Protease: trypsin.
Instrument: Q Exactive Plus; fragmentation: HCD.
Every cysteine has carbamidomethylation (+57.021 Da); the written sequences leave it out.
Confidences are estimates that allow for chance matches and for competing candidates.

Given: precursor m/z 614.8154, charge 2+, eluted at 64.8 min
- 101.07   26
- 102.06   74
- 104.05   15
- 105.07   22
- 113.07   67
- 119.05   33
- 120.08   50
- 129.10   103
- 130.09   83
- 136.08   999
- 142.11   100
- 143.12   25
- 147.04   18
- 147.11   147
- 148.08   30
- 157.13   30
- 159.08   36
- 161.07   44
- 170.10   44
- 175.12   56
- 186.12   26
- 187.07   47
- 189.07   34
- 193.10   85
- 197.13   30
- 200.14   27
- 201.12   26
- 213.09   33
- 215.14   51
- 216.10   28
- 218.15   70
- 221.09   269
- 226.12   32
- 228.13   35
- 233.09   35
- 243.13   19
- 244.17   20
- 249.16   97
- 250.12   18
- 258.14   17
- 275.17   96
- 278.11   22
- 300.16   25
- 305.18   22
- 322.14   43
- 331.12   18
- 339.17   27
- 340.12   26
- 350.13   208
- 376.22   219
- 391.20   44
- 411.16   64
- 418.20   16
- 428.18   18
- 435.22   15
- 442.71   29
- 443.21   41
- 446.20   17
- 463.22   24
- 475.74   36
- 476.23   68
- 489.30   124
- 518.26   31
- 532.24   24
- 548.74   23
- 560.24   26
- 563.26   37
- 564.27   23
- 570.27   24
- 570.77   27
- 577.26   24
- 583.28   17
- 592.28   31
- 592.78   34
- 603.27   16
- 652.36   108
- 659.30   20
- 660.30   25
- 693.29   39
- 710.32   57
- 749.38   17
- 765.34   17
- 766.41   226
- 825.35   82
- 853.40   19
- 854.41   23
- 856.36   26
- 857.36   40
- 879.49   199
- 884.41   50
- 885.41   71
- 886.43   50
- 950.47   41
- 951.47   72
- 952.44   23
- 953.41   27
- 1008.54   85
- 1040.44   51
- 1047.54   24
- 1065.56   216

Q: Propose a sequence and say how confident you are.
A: YGELNYITGAK
P(correct): 99%

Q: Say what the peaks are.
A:
136.08 Y immonium
221.09 b2+
766.41 y7+
376.22 y4+
1065.56 y10+
350.13 b3+
879.49 y8+
147.11 y1+
489.30 y5+
652.36 y6+
129.10 y1-H2O+
275.17 y3+
1008.54 y9+
193.10 a2+
130.09 y1-NH3+
102.06 E immonium
218.15 y2+
215.14 int(IT)
187.07 int(GE)
391.20 int(LNY)
322.14 a3+
159.08 int(TG)
228.13 int(LN)
197.13 int(IT-H2O)
200.14 y2-H2O+
560.24 b5-NH3+
201.12 y2-NH3+
300.16 int(GEL)
463.22 b4+
1047.54 y10-H2O+
577.26 b5+
278.11 int(NY)
853.40 b7+
243.13 int(EL)
250.12 int(NY-CO)
749.38 y7-NH3+
258.14 y3-NH3+
435.22 a4+
Likely also present: DSHAPGAGYVPQSDFYK, 3+, precursor 613.62. Ions: b3+ 340.12, b4+ 411.16, y5+ 659.30, b8+ 693.29, b9+ 856.36, y7+ 884.41